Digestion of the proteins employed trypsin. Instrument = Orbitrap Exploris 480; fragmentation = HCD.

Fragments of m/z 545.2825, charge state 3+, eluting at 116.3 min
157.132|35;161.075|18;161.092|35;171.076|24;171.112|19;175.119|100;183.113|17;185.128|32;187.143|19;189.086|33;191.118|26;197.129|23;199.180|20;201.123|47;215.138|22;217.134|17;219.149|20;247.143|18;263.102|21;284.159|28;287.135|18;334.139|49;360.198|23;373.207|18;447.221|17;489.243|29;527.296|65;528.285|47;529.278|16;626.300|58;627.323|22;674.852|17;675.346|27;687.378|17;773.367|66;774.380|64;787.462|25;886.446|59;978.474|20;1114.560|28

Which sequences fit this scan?
1. STLAFDILFHEGQR	99%

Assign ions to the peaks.
161.09	a2
171.08	b2-H2O
175.12	y1
189.09	b2
284.16	b3-H2O
334.14	internal AFD
360.20	y3
373.21	b4
447.22	internal LAFD
489.24	y4
626.30	y5
773.37	y6
886.45	y7
1114.56	y9

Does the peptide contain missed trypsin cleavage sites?
None.